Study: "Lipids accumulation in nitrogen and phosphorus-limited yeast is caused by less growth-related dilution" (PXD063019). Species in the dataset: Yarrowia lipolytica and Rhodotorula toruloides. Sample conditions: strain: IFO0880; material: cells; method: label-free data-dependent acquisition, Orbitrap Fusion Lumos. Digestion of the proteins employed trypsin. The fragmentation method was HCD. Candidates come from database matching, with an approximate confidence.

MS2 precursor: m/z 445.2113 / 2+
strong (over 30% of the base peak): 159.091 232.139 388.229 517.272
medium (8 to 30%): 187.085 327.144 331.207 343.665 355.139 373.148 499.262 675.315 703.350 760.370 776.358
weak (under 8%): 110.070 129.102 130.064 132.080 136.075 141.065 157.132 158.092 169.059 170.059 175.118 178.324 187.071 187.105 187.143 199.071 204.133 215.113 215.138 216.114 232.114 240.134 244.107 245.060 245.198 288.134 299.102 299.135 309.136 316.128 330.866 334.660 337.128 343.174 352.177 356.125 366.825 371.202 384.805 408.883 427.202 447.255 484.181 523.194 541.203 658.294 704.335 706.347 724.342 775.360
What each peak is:
158.092 → y1-NH3
159.091 → imm W
169.059 → b2-H2O
175.118 → y1
187.071 → b2
215.113 → y2-NH3
216.114 → GW-CO internal
232.139 → y2
244.107 → GW internal
288.134 → WE-CO internal
316.128 → WE internal
331.207 → y3
343.174 → y6-H2O²⁺
343.665 → y6-NH3²⁺
352.177 → y6²⁺
355.139 → b3-H2O
371.202 → y4-NH3
373.148 → b3
388.229 → y4
484.181 → b4-H2O
499.262 → y5-H2O
517.272 → y5
541.203 → b5-H2O
703.350 → y6
760.370 → y7
First choice: EGWEGVGR (prob. 0.99)
Chemical formula: C38H56N12O13 | Precursor mass error: -1.0 ppm | Intensity explained: 72% | Cleavages seen: 7 of 7 | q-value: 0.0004 | From protein: FAD/NAD(P)-binding domain-containing protein (AAT19DRAFT_11240, A0A2S9ZXM9) | Protein's organism: Rhodotorula toruloides | Observed mass: 888.408 Da | Residues the ladder does not order: none